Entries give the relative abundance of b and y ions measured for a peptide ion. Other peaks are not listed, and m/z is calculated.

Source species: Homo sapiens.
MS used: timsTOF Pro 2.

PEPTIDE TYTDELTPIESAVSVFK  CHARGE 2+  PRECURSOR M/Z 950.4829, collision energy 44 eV
1076.599 = 100.00 "y10", 1177.646 = 63.09 "y11", 366.166 = 50.88 "b3", 579.350 = 47.29 "y5", 737.419 = 44.14 "y7", 723.320 = 43.70 "b6"
610.235 = 36.94 "b5", 265.118 = 36.04 "b2", 393.250 = 33.79 "y3", 480.282 = 33.33 "y4", 294.181 = 28.37 "y2", 1419.773 = 23.43 "y13"
824.367 = 22.52 "b7", 1290.730 = 22.52 "y12", 866.462 = 19.37 "y8", 481.193 = 17.57 "b4", 979.546 = 10.81 "y9"

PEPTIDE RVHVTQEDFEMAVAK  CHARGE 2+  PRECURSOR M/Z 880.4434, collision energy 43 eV
388.255 = 100.00 "y4", 1241.591 = 95.21 "b10", 795.407 = 87.60 "y7", 492.304 = 77.15 "b4", 393.236 = 64.75 "b3", 1443.669 = 43.80 "b12"
965.480 = 36.18 "b8"

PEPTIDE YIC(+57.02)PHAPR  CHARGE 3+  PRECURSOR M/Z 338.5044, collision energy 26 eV
480.268 = 100.00 "y4", 240.638 = 85.64 "y4++", 577.320 = 75.00 "y5", 289.164 = 55.32 "y5++", 343.209 = 43.09 "y3", 737.351 = 31.91 "y6"

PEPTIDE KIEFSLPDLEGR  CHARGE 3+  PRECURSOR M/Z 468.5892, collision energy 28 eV
605.329 = 100.00 "b5", 361.183 = 75.83 "y3", 686.347 = 59.57 "y6", 718.413 = 42.24 "b6", 589.294 = 36.11 "y5", 799.431 = 36.11 "y7"
1043.577 = 35.01 "b9", 400.219 = 32.13 "y7++", 474.267 = 29.61 "y4", 242.186 = 28.88 "b2", 343.677 = 28.52 "y6++", 371.229 = 26.00 "b3"
518.297 = 16.97 "b4", 886.463 = 15.16 "y8", 930.493 = 14.81 "b8", 581.791 = 3.25 "y10++"

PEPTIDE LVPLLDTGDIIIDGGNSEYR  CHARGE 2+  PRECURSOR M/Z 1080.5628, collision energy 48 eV
897.370 = 100.00 "y8", 782.343 = 96.78 "y7", 1010.454 = 84.77 "y9", 1123.538 = 81.98 "y10", 1037.588 = 67.19 "b10", 536.381 = 42.50 "b5"
752.455 = 39.04 "b7", 924.504 = 32.10 "b9", 1408.670 = 31.64 "y13", 725.321 = 29.10 "y6", 1236.622 = 24.26 "y11", 338.182 = 24.02 "y2"
668.300 = 22.86 "y5", 467.225 = 22.40 "y3", 651.408 = 21.02 "b6", 310.213 = 20.56 "b3", 1378.783 = 20.32 "b13", 554.257 = 18.25 "y4"
1351.649 = 17.79 "y12", 423.297 = 16.86 "b4", 1624.745 = 15.01 "y15", 1509.718 = 14.55 "y14", 1150.672 = 14.32 "b11", 1263.756 = 14.32 "b12"
809.477 = 12.24 "b8", 1435.804 = 11.78 "b14"

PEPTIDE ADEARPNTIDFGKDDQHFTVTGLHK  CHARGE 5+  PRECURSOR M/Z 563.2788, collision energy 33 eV
520.288 = 100.00 "y9++", 555.325 = 93.41 "y5", 699.344 = 88.13 "y12++", 902.509 = 84.23 "y8", 979.492 = 80.27 "y17++", 755.441 = 69.73 "y7"
654.393 = 61.87 "y6", 1039.568 = 57.91 "y9", 1282.654 = 57.91 "y11", 922.950 = 46.04 "y16++"

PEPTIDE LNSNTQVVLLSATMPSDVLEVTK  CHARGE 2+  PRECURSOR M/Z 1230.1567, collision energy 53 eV
987.536 = 100.00 "y9", 658.315 = 85.50 "b6", 757.384 = 81.84 "b7", 969.536 = 73.39 "b9", 1082.620 = 60.60 "b10", 856.452 = 46.80 "b8"
476.271 = 44.43 "y4", 248.160 = 41.75 "y2", 1219.624 = 37.38 "y11", 429.209 = 36.04 "b4", 688.424 = 34.35 "y6", 530.257 = 33.33 "b5"
1169.652 = 32.32 "b11", 890.483 = 29.30 "y8", 1377.693 = 28.27 "y13", 589.356 = 27.95 "y5", 803.451 = 25.59 "y7", 1240.690 = 24.91 "b12"
1490.777 = 23.23 "y14", 1118.576 = 21.89 "y10", 1341.737 = 20.87 "b13", 1603.861 = 20.87 "y15", 1290.661 = 19.86 "y12", 347.229 = 19.53 "y3"
1569.831 = 11.79 "b15", 1472.778 = 8.42 "b14"

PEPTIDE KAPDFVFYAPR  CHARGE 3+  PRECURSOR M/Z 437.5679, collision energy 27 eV
506.272 = 100.00 "y4", 653.341 = 74.32 "y5", 559.287 = 29.66 "b5", 658.356 = 21.97 "b6", 343.209 = 18.73 "y3", 412.219 = 14.40 "b4"
272.172 = 12.24 "y2", 752.409 = 12.24 "y6", 297.192 = 12.13 "b3", 805.424 = 10.33 "b7", 1014.504 = 8.52 "y8", 899.477 = 6.84 "y7"

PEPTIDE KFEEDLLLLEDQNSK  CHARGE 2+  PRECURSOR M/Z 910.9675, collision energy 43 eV
405.213 = 100.00 "b3", 476.246 = 90.58 "y4", 534.256 = 80.18 "b4", 720.316 = 77.34 "y6", 276.171 = 74.51 "b2", 1172.652 = 69.82 "y10"
762.367 = 68.85 "b6", 946.484 = 66.99 "y8", 1059.568 = 66.02 "y9", 1101.619 = 62.26 "b9", 833.400 = 54.74 "y7", 988.535 = 50.00 "b8"
1345.689 = 49.05 "b11", 591.273 = 47.17 "y5", 649.283 = 45.29 "b5", 1473.747 = 37.74 "b12", 875.451 = 22.64 "b7"

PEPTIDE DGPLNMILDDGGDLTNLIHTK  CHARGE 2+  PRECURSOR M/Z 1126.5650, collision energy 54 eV
628.276 = 100.00 "b6", 741.360 = 91.21 "b7", 969.471 = 88.57 "b9", 270.108 = 72.80 "b3", 498.303 = 67.53 "y4", 611.388 = 64.01 "y5"
826.478 = 61.43 "y7", 497.235 = 57.91 "b5", 1511.770 = 48.24 "y14", 1084.498 = 47.36 "b10", 854.444 = 43.85 "b8", 1141.519 = 36.84 "b11"
385.219 = 35.96 "y3", 939.562 = 35.96 "y8", 1527.700 = 29.83 "b15", 725.430 = 23.68 "y6", 1168.632 = 21.92 "y11", 1283.659 = 21.92 "y12"
1398.686 = 20.18 "y13"

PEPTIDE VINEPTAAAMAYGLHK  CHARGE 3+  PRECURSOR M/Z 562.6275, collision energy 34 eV
327.203 = 100.00 "b3", 890.455 = 85.01 "y8", 397.256 = 81.84 "y3", 617.341 = 79.69 "y5", 615.819 = 75.39 "y12++", 867.457 = 69.53 "b9"
516.768 = 58.84 "y10++", 961.492 = 57.76 "y9", 553.298 = 47.58 "b5", 737.361 = 47.07 "y14++", 213.160 = 45.46 "b2", 1032.530 = 45.46 "y10"
284.172 = 42.77 "y2", 410.213 = 41.19 "y7++", 654.346 = 39.58 "b6", 819.418 = 39.04 "y7", 1133.577 = 39.04 "y11", 456.245 = 38.50 "b4"
1230.630 = 37.43 "y12", 688.378 = 36.89 "y6", 725.383 = 32.62 "b7", 796.420 = 29.96 "b8", 1359.673 = 26.20 "y13", 454.277 = 4.81 "y4"

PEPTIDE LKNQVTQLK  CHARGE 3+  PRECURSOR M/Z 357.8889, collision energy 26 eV
489.303 = 100.00 "y4", 388.255 = 95.21 "y3", 260.197 = 89.50 "y2", 484.288 = 86.67 "b4", 812.462 = 71.44 "b7", 830.473 = 60.01 "y7"
716.430 = 41.89 "y6", 356.229 = 40.94 "b3", 588.372 = 35.23 "y5", 292.182 = 8.57 "b5++"